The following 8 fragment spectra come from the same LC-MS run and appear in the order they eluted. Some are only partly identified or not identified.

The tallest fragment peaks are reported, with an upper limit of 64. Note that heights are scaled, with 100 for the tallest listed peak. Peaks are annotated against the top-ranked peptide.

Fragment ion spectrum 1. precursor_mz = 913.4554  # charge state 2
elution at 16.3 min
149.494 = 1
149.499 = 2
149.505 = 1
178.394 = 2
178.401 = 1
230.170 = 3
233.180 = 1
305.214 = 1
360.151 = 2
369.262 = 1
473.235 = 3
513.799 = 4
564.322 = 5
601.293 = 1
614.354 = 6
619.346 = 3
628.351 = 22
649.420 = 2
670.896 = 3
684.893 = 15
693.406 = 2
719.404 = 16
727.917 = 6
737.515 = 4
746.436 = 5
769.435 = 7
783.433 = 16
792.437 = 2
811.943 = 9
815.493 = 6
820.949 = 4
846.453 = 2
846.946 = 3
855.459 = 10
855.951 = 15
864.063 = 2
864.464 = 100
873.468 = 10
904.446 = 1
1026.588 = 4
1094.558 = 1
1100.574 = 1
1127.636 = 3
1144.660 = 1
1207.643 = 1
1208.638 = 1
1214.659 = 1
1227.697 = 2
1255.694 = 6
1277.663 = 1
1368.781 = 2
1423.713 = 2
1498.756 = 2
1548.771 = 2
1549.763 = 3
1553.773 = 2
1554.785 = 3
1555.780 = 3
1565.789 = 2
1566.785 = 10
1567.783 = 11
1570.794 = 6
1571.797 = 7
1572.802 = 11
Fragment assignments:
b1	737.515
b3	1026.588
b4	1127.636
b5	1255.694
b5^2	628.351
b6	1368.781
b6^2	684.893
y4-H3PO4	360.151
y5-H3PO4	473.235
y6-H3PO4	601.293
b5-H2O^2	619.346
b7-H3PO4^2	719.404
b8-H3PO4^2	783.433
b9-H3PO4^2	811.943
a5	1227.697
precursor-H3PO4^2	864.464
precursor-H2O^2	904.446
intact tag	305.214
Sequence: [TMTpro]-K[TMTpro]C[Carbamidomethyl]ETQLS[Phospho]QGS
Confidence: 0.99
Mass error: +1.3 ppm
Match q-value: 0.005
From protein: Dedicator of cytokinesis protein 8 (DOCK8, Q8NF50)
Residues: 2090-2099
Organism: Homo sapiens
Precursor neutral mass: 1824.896 Da
Residues the ladder does not order: C2-E3, S7-S10

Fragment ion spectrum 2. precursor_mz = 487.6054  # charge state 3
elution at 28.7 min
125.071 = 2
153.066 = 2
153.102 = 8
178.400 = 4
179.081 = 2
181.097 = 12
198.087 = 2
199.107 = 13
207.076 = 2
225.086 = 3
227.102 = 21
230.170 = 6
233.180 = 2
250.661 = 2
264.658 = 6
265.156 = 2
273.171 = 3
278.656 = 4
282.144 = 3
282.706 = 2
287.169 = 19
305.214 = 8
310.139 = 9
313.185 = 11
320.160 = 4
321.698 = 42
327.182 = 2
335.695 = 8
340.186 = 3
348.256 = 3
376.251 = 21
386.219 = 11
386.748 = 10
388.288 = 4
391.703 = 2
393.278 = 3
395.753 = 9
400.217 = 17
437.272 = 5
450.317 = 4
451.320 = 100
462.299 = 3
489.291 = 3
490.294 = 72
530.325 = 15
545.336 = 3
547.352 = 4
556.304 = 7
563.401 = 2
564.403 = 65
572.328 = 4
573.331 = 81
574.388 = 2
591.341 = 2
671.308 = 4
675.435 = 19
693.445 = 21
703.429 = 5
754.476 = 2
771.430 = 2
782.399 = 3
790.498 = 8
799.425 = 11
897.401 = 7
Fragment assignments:
y1	451.320
y2	564.403
y2^2	282.706
y3	693.445
y4	790.498
y4^2	395.753
b1	376.251
b2	490.294
b3	671.308
b5	897.401
y3-H2O	675.435
y4-H2O^2	386.748
y5-H3PO4^2	437.272
b3-H3PO4	573.331
b5-H3PO4	799.425
a1	348.256
a2	462.299
internal PE-CO	199.107
internal PE	227.102
internal PEL	340.186
intact tag	305.214
Sequence: [TMTpro]-ANT[Phospho]PELK[TMTpro]
Confidence: 0.99
Mass error: +0.7 ppm
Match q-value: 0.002
From protein: Protein ECT2 (ECT2, Q9H8V3)
Residues: 357-363
Organism: Homo sapiens
Precursor neutral mass: 1459.794 Da
Residues the ladder does not order: none

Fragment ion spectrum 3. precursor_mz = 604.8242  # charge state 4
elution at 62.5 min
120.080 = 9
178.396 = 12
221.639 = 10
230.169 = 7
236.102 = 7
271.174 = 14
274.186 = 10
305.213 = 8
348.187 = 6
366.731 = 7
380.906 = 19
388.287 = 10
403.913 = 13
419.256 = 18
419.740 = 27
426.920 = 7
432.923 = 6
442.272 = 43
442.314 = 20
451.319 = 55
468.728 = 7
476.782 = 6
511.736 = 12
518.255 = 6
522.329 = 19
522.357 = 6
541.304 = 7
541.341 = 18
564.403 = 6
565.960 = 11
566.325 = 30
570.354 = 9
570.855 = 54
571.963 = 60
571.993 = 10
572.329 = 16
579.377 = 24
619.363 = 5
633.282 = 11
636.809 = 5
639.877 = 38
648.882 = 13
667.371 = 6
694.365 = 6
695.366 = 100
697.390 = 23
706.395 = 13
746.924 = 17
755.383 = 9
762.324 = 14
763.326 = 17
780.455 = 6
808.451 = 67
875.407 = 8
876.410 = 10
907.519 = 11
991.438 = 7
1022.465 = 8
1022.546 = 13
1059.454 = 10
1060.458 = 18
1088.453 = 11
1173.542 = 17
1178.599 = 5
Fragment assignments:
y1	451.319
y2^2	442.314
y3^2	522.329
y4^2	570.855
y4^3	380.906
y7^2	755.383
b1	419.256
b2	566.325
b3	695.366
b4	808.451
b5	907.519
b6	1022.546
y6-H3PO4^2	648.882
y7-H3PO4^2	706.395
b8-H3PO4	1178.599
a3	667.371
a4	780.455
imm(F)	120.080
intact tag	305.213
Sequence: [TMTpro]-NFELVDSS[Phospho]PC[Carbamidomethyl]K[TMTpro]K[TMTpro]
Confidence: 0.85
Also possible: [TMTpro]-NFELVDS[Phospho]SPC[Carbamidomethyl]K[TMTpro]K[TMTpro] (0.15)
Mass error: -0.6 ppm
From protein: Serine/threonine-protein kinase greatwall (MASTL, Q96GX5)
Residues: 446-457
Organism: Homo sapiens
Precursor neutral mass: 2415.268 Da
Residues the ladder does not order: S7-S8

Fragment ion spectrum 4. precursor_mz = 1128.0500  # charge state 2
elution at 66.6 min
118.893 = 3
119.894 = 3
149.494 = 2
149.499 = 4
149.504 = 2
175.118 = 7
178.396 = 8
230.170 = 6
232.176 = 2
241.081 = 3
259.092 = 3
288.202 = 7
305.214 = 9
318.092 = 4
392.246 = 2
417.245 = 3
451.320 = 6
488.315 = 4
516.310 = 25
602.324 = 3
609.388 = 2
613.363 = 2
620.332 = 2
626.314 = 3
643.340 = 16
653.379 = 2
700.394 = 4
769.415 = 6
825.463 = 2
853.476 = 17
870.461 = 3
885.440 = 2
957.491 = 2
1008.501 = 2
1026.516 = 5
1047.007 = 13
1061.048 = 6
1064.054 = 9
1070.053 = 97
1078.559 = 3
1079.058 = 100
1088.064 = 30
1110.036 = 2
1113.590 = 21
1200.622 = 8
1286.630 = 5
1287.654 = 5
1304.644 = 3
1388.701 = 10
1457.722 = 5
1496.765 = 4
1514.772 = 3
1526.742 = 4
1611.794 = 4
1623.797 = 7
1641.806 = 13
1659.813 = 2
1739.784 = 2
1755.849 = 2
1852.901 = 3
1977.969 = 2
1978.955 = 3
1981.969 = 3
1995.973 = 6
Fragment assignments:
y1	175.118
y2	288.202
y3	417.245
y5	643.340
y7	853.476
y9	1113.590
y10	1200.622
y11	1287.654
y12	1388.701
y15	1739.784
b2	516.310
b3	613.363
b4	700.394
y5-NH3	626.314
y13-H3PO4	1457.722
y15-H3PO4	1641.806
y16-H3PO4	1755.849
b5-H3PO4	769.415
b6-H3PO4	870.461
b7-H3PO4	957.491
b10-H3PO4	1304.644
b12-H3PO4	1514.772
a2	488.315
precursor-H3PO4^2	1079.058
internal EE-H2O	241.081
internal EE	259.092
intact tag	305.214
Sequence: [TMTpro]-PNPSS[Phospho]TSSPYPLPEEIR
Confidence: 0.98
Mass error: +0.5 ppm
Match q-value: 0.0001
From protein: Src kinase-associated phosphoprotein 2 (SKAP2, O75563)
Residues: 2-18
Organism: Homo sapiens
Precursor neutral mass: 2254.085 Da
Residues the ladder does not order: P1-N2, P9-Y10, P11-L12, P13-E14

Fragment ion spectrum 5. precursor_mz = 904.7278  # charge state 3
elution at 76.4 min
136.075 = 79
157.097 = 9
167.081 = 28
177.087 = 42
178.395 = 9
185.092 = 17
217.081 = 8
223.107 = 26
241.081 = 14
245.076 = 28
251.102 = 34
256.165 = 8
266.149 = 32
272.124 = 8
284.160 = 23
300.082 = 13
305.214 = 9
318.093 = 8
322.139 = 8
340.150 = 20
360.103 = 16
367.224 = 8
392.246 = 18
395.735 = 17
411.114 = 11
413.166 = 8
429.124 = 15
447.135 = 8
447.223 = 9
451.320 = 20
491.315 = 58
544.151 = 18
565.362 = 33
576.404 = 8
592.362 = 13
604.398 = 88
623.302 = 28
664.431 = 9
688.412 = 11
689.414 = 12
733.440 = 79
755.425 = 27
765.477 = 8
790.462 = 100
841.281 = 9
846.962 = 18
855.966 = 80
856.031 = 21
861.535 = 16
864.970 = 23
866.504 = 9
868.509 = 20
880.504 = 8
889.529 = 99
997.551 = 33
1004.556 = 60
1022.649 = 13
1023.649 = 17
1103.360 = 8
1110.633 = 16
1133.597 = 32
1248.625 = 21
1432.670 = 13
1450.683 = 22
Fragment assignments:
y2	177.087
y3	340.150
y6	623.302
b1	392.246
b2	491.315
b3	604.398
b4	733.440
b5	790.462
b6	889.529
b7	1004.556
b8	1133.597
b9	1248.625
b11	1450.683
y3-H2O	322.139
b11-H2O	1432.670
a3	576.404
a6	861.535
internal GV	157.097
internal PS-H2O	167.081
internal PS	185.092
internal DE-CO	217.081
internal YS-CO	223.107
internal DE	245.076
internal YS	251.102
internal PSV-H2O	266.149
internal GVD	272.124
internal PSV	284.160
internal DSD-H2O	300.082
internal DSD	318.093
internal DED	360.103
internal DEDS	447.135
internal PSVY	447.223
imm(Y)	136.075
intact tag	305.214
Sequence: [TMTpro]-SVIEGVDEDSDIS[Phospho]DDEPSVYSA
Confidence: 0.90
Also possible: [TMTpro]-SVIEGVDEDS[Phospho]DISDDEPSVYSA (0.05)
Mass error: +2.5 ppm
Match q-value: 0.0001
From protein: Lysosomal cobalamin transport escort protein LMBD1 (LMBRD1, Q9NUN5)
Residues: 519-540
Organism: Homo sapiens
Precursor neutral mass: 2711.162 Da
Residues the ladder does not order: S10-D11, I12-E16, P17-V19, S21-A22

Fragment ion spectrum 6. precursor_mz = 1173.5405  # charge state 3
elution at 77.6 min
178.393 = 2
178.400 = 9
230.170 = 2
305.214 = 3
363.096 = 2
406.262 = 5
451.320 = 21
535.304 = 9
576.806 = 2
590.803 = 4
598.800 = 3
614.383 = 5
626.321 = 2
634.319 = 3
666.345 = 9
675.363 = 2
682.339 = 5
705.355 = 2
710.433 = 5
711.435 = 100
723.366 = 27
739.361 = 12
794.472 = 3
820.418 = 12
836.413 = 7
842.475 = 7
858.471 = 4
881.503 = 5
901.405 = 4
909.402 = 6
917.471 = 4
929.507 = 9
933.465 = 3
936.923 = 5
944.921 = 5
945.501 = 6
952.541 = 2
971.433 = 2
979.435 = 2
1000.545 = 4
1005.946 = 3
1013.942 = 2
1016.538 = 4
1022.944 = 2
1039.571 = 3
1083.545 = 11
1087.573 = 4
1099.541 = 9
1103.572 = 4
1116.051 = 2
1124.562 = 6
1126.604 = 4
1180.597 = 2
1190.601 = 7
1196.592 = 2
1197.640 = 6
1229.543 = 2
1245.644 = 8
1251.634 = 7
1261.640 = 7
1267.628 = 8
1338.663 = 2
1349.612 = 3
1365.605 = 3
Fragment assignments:
y1	451.320
y2	614.383
y3	711.435
y4	858.471
y5	945.501
y6	1016.538
y7	1103.572
y8	1190.601
y9	1261.640
b1	406.262
b2	535.304
b3	666.345
b4	723.366
b5	820.418
b6	917.471
b10	1349.612
y4-CH4SO	794.472
y5-CH4SO	881.503
y6-CH4SO	952.541
y7-CH4SO	1039.571
y8-CH4SO	1126.604
y9-CH4SO	1197.640
b4-H2O	705.355
b8-H3PO4	1083.545
b9-H3PO4	1180.597
b10-H3PO4	1251.634
b11-H3PO4	1338.663
internal C[Carbamidomethyl]SD	363.096
intact tag	305.214
Sequence: [TMTpro]-TEMGPPPS[Phospho]PASTC[Carbamidomethyl]SDASSIASSASM[Oxidation]PYK[TMTpro]
Confidence: 0.99
Mass error: +1.3 ppm
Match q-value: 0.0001
From protein: E3 ubiquitin-protein ligase UBR5 (UBR5, O95071)
Residues: 605-632
Organism: Homo sapiens
Precursor neutral mass: 3517.600 Da
Residues the ladder does not order: P7-A10, S11-I19

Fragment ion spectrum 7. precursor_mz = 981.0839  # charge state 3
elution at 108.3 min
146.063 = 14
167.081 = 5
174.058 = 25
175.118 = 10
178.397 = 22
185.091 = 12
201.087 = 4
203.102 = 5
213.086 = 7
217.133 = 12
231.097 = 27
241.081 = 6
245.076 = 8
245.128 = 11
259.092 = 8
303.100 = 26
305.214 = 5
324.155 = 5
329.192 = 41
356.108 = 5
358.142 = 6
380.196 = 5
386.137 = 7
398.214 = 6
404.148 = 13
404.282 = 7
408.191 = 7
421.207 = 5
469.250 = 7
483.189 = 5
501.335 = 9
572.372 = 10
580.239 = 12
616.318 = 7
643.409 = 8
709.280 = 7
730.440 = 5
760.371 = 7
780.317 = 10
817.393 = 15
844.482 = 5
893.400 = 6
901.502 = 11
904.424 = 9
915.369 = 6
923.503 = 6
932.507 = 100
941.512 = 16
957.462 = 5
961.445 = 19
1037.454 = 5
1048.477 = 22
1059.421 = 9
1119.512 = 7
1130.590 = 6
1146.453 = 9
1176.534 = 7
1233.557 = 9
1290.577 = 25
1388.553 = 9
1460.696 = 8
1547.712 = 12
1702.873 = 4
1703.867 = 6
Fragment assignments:
y1	175.118
y3	329.192
y9	915.369
y11	1059.421
y12	1146.453
y16	1388.553
y23^2	1037.454
b1	174.058
b2	303.100
b3	404.148
y4-H3PO4	398.214
y5-H3PO4	469.250
y6-H3PO4	616.318
y8-H3PO4	760.371
y9-H3PO4	817.393
y10-H3PO4	904.424
y11-H3PO4	961.445
y12-H3PO4	1048.477
y13-H3PO4	1119.512
y14-H3PO4	1176.534
y15-H3PO4	1233.557
y16-H3PO4	1290.577
y18-H3PO4	1460.696
y19-H3PO4	1547.712
b3-H2O	386.137
b4-H2O	483.189
a1	146.063
internal EA	201.087
internal ET-CO	203.102
internal ET-H2O	213.086
internal PF-CO	217.133
internal ET	231.097
internal DE	245.076
internal PF	245.128
internal PFY	408.191
internal PFYGD	580.239
internal PFYGDE	709.280
Sequence: [Acetyl]-METPFYGDEALSGLGGGASGSGGSFAS[Phospho]PGR
Confidence: 0.99
Mass error: +0.9 ppm
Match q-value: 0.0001
From protein: Transcription factor JunD (JUND, P17535)
Residues: 1-30
Organism: Homo sapiens
Precursor neutral mass: 2940.230 Da
Residues the ladder does not order: P4-G7, D8-L14, G15-A18, G20-S21, G22-S27, P28-G29

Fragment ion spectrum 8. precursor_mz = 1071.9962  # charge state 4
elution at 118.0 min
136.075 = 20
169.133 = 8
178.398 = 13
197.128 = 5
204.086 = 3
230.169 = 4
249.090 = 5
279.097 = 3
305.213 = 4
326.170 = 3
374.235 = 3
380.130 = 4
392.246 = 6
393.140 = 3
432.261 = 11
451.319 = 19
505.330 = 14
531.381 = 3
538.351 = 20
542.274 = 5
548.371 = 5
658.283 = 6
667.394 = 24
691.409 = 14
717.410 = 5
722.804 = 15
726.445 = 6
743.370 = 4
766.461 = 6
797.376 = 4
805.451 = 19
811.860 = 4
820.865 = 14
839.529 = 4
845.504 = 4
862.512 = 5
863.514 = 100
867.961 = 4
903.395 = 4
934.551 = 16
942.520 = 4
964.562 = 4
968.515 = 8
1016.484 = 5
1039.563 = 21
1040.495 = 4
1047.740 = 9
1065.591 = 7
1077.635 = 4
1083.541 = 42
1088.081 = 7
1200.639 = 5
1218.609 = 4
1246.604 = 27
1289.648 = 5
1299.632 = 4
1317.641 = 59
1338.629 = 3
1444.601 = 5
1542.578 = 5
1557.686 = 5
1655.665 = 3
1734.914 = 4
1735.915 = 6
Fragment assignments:
y1	451.319
y2	538.351
y3	667.394
y4	766.461
y5	863.514
y5^2	432.261
y6	934.551
y7	1065.591
b1	392.246
b2	505.330
b3	691.409
b4	805.451
b5	968.515
b6	1083.541
b7	1246.604
b8	1317.641
y5-H2O	845.504
y21-H3PO4^2	1338.629
b8-H2O	1299.632
a7	1218.609
a8	1289.648
internal PV-CO	169.133
internal PV	197.128
internal TM[Oxidation]	249.090
internal YD	279.097
internal PVE	326.170
internal TM[Oxidation]M	380.130
internal NYD	393.140
imm(Y)	136.075
intact tag	305.213
Sequence: [TMTpro]-SLWNYDYAPPPPPEQC[Carbamidomethyl]LS[Phospho]DDEITM[Oxidation]MAPVESK[TMTpro]
Confidence: 0.70
Also possible: [TMTpro]-SLWNYDYAPPPPPEQC[Carbamidomethyl]LSDDEIT[Phospho]M[Oxidation]MAPVESK[TMTpro] (0.30)
From protein: Transcription initiation factor TFIID subunit 1 (TAF1, P21675)
Residues: 311-341
Organism: Homo sapiens
Precursor neutral mass: 4283.956 Da

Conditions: Taxonomy: Homo sapiens. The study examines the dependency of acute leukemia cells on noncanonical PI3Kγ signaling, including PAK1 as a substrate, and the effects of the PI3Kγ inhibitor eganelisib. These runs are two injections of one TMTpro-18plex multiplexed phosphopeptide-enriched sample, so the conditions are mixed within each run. The sample: extract: phosphopeptide enrichment (Fe-NTA). Protein digestion was performed with trypsin. Run on Orbitrap Fusion Lumos, fragmented with HCD.